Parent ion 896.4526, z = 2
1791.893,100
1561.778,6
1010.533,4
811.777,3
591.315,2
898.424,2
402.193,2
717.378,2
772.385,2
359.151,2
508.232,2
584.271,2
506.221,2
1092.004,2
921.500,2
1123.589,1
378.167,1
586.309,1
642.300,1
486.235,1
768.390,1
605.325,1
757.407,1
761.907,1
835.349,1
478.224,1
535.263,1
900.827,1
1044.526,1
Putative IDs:
  TEQFYLGGKYNTVSGK (prob. 90%)
Formula: C81H122N20O26
Backbone bonds with an ion: 7 of 15
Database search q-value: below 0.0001
Measured neutral mass: 1790.891 Da
Residues the ladder does not order: T1-E2, G7-K9, N11-K16
Peak labels: b3 at 359.151, b4 at 506.221, y6 at 605.325, b11-H2O²⁺ at 642.300, y13²⁺ at 717.378, y7 at 768.390, y14-H2O²⁺ at 772.385, y10 at 1010.533, y11 at 1123.589, y14 at 1561.778, precursor at 1791.893

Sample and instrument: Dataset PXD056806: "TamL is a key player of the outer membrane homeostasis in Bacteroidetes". Organism: Flavobacterium johnsoniae. The sample: medium: CYE medium. Protease: trypsin. Analysis was carried out on timsTOF Pro.